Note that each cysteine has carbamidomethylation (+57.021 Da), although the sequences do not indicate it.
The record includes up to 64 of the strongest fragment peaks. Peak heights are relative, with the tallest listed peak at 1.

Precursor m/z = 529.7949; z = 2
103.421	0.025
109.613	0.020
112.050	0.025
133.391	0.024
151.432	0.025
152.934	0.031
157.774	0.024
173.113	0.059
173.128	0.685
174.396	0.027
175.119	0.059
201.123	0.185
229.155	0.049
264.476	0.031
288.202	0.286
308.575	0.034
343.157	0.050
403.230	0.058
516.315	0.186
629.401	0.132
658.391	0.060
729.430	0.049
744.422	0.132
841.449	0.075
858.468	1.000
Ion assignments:
a2	173.128
y1	175.119
b2	201.123
y2	288.202
y3	403.230
y4	516.315
y5	629.401
y6	744.422
y7-NH3	841.449
y7	858.468
Leading candidate: TVNDILDLR - 99%
Modifications: none | Molecular formula: C45H79N13O16 | Calculated mass: 1057.5768 Da | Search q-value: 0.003 | From protein: DUF3501 family protein (FEAC_15370, A0A0D8FU05) | Protein positions: 6-14 | Species: Ferrimicrobium acidiphilum | Specificity: one end was not made by the enzyme

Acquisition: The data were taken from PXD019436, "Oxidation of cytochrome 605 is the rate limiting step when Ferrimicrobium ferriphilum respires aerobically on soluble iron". Species sampled: Ferrimicrobium acidiphilum DSM 19497. Proteins were subjected to digestion with trypsin. Precursors were fragmented using HCD; instrument: Orbitrap Fusion.